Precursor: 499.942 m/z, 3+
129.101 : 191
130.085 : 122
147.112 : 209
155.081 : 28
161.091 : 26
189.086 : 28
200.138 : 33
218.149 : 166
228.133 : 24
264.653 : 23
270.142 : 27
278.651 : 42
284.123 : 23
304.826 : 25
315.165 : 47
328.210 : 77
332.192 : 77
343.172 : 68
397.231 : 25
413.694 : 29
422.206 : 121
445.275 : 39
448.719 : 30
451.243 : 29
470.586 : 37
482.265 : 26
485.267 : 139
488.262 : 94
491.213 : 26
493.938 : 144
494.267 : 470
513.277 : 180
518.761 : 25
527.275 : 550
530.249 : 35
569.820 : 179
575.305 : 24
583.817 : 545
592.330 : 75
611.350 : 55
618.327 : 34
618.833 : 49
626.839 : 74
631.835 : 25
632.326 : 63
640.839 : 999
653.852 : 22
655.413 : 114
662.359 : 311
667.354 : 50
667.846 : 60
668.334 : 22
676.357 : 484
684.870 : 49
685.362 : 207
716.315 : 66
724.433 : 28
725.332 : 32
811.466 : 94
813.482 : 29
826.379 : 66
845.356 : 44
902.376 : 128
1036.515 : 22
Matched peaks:
- y1 +K, 147.112
- y2 +A, 218.149
- y3 +N, 332.192
- y4 +L, 445.275
- y6 +PL, 655.413
- y6++, 328.210
- y8 +GT, 813.482
- b4++, 278.651
- b5++ +E, 343.172
- b7++ +GT, 422.206
- b9++ +PL, 527.275
- b10++ +L, 583.817
- b11++ +N, 640.839
- b12++ +A, 676.357
- y1-H2O, 129.101
- y1-NH3, 130.085
- y2-H2O, 200.138
- y3-NH3, 315.165
- b6-NH3, 725.332
- b7-NH3, 826.379
- b7-NH3++, 413.694
- b9-NH3, 1036.515
- b9-NH3++, 518.761
- b10-NH3++, 575.305
- b11-H2O++, 631.835
- b11-NH3++, 632.326
- b12-H2O++, 667.354
- b12-NH3++, 667.846
- precursor-H2O+++, 493.938
- precursor-NH3+++, 494.267
- int(LN), 228.133
Interpretation: NRREEGTPLLNAK, 99%
PTMs: none | Formula: C62H108N22O21 | Explained intensity: 69% | Cleavages seen: 7 of 12

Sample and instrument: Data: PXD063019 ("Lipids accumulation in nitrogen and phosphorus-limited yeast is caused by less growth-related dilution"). Species in the dataset: Yarrowia lipolytica and Rhodotorula toruloides. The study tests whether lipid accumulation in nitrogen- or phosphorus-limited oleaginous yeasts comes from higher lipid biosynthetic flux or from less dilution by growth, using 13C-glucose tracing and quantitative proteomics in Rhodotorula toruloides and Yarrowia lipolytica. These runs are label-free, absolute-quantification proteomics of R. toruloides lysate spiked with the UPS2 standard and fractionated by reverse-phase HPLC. Digestion was done with trypsin. MS/MS fragmentation: HCD.